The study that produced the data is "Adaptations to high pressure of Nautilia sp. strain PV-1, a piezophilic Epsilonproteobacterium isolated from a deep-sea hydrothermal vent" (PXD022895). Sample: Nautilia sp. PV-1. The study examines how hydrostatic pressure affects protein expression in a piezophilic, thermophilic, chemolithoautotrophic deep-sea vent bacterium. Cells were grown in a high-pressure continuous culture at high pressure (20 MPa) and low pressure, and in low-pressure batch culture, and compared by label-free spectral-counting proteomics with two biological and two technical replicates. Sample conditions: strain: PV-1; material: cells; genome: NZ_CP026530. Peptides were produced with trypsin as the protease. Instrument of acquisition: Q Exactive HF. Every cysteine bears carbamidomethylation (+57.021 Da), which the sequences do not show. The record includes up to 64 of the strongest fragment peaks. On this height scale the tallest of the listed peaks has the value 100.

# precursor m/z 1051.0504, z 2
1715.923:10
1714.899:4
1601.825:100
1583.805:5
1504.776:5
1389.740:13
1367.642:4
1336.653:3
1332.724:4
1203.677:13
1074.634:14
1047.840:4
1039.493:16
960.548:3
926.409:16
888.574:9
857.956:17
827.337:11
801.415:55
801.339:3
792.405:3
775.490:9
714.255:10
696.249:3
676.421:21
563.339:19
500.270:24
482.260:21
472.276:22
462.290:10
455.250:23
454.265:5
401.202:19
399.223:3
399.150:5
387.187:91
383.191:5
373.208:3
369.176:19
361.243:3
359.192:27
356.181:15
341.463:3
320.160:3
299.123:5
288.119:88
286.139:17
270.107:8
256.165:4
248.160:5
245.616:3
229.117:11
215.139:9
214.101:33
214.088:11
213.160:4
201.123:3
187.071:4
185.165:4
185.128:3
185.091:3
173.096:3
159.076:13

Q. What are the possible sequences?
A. TGEVLPDGEEGELVITTLTK
Match confidence: very strong
Lower-ranked matches: -

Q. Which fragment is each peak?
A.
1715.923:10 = n/a
1714.899:4 = y(16)
1601.825:100 = y(15)
1583.805:5 = y(15)-H2O
1504.776:5 = y(14)
1389.740:13 = y(13)
1367.642:4 = n/a
1336.653:3 = n/a
1332.724:4 = y(12)
1203.677:13 = y(11)
1074.634:14 = y(10)
1047.840:4 = n/a
1039.493:16 = n/a
960.548:3 = n/a
926.409:16 = n/a
888.574:9 = y(8)
857.956:17 = y(16)++
827.337:11 = n/a
801.415:55 = y(15)++
801.339:3 = n/a
792.405:3 = y(15)-H2O++
775.490:9 = y(7)
714.255:10 = n/a
696.249:3 = n/a
676.421:21 = y(6)
563.339:19 = y(5)
500.270:24 = b(5)
482.260:21 = b(5)-H2O
472.276:22 = a(5)
462.290:10 = y(4)
455.250:23 = n/a
454.265:5 = n/a
401.202:19 = n/a
399.223:3 = internal GEVL
399.150:5 = internal PDGE
387.187:91 = b(4)
383.191:5 = internal LPDG
373.208:3 = n/a
369.176:19 = b(4)-H2O
361.243:3 = y(3)
359.192:27 = a(4)
356.181:15 = n/a
341.463:3 = n/a
320.160:3 = n/a
299.123:5 = n/a
288.119:88 = b(3)
286.139:17 = internal GEV
270.107:8 = b(3)-H2O
256.165:4 = n/a
248.160:5 = y(2)
245.616:3 = n/a
229.117:11 = internal EV
215.139:9 = internal IT
214.101:33 = n/a
214.088:11 = n/a
213.160:4 = internal VL
201.123:3 = internal EV-CO
187.071:4 = internal GE
185.165:4 = internal VL-CO
185.128:3 = n/a
185.091:3 = n/a
173.096:3 = n/a
159.076:13 = b(2)

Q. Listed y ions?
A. y2, y3, y4, y5, y6, y7, y8, y10, y11, y12, y13, y14, y15 and y16.